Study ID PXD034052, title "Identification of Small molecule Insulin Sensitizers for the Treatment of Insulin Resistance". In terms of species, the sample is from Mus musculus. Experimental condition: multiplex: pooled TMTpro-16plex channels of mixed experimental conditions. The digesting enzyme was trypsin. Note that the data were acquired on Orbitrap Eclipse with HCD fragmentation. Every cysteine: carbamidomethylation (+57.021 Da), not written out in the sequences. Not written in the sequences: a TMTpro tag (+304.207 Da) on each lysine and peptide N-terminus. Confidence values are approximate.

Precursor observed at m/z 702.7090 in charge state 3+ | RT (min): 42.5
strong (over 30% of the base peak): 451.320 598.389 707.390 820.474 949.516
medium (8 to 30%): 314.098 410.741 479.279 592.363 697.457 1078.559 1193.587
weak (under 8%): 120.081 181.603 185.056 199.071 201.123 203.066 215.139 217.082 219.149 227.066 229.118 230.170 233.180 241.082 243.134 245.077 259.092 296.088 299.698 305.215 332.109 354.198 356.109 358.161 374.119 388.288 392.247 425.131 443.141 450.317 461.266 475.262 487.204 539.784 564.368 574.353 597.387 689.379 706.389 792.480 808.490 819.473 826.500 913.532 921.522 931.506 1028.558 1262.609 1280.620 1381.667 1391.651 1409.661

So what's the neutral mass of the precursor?
Taking the proton mass 1.00728 off the m/z and then multiplying by 3 gives 2105.105 Da.

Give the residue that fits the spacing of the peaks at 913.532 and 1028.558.
The distance between the peaks is 115.026, which fits the residue mass of aspartate (D), 115.027.

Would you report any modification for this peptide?
No reportable modification.

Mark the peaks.
ion	m/z
imm. F	120.081
int DS-H2O	185.056
int SE-H2O	199.071
int SL	201.123
int DS	203.066
int LE-CO	215.139
int SE	217.082
int ED-H2O	227.066
int LD	229.118
int EE-H2O	241.082
int LE	243.134
int ED	245.077
int EE	259.092
y2 2+	299.698
tag ion	305.215
int EDS-H2O	314.098
int EDS	332.109
int EED-H2O	356.109
int DLE	358.161
int EED	374.119
b1	392.247
y1	451.320
b2-H2O	461.266
b2	479.279
int DLEE	487.204
a3	564.368
b3-H2O	574.353
b3	592.363
y2	598.389
b4-H2O	689.379
y3	697.457
b4	707.390
a5	792.480
y4-H2O	808.490
b5	820.474
y4	826.500
y5	913.532
a6	921.522
b6-H2O	931.506
b6	949.516
y6	1028.558
b7	1078.559
b8	1193.587
b9-H2O	1262.609
b9	1280.620
a10	1381.667
b10-H2O	1391.651
b10	1409.661

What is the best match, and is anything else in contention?
SSLDLEEDSEVFK
ID confidence: near certain, 99%